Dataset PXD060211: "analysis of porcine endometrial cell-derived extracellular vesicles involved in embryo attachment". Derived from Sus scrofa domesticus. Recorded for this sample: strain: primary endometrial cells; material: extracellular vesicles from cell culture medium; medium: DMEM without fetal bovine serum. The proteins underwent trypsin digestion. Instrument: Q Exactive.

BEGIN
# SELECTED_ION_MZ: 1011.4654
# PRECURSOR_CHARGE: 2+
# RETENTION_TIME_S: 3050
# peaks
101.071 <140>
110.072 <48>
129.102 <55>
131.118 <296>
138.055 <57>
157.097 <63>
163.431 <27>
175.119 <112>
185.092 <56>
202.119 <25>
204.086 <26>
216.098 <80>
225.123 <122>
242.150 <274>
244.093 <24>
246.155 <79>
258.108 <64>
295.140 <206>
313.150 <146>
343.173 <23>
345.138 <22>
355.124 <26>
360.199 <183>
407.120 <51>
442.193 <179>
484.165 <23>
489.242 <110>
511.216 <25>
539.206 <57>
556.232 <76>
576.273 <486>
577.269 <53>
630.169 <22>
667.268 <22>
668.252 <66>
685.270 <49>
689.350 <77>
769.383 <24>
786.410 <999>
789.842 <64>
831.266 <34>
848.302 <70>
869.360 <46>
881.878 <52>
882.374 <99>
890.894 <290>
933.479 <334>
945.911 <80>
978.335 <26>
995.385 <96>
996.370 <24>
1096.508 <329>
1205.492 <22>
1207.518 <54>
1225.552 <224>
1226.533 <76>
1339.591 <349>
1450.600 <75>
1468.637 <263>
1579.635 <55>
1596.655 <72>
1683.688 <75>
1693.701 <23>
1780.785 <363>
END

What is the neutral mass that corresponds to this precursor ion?
It comes to 2020.916 Da, via (m/z − 1.00728) × 2.

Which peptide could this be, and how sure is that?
{"LQPSQENEM[Dioxidation]FPISENAR": "probable, 90%"}

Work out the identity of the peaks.
y7 (786.410); y5 (576.273); y15 (1780.785); y11 (1339.591); y8 (933.479); y9 (1096.508); y15²⁺ (890.894); b2 (242.150); y12 (1468.637); y10 (1225.552); int(QPS-H2O) (295.140); y3 (360.199); int(PSQE) (442.193); int(QPS) (313.150); immonium Q (101.071); b2-NH3 (225.123); y1 (175.119); y4 (489.242); y15-NH3²⁺ (882.374); int(SQ) (216.098); y16-H2O²⁺ (945.911); y2 (246.155); int(PSQEN) (556.232); int(QE) (258.108); y13-H2O²⁺ (789.842); int(PS-CO) (157.097); int(PS) (185.092); int(NEM[Dioxidation]) (407.120); int(EN) (244.093); y7-NH3 (769.383); y3-NH3 (343.173); int(SQE) (345.138)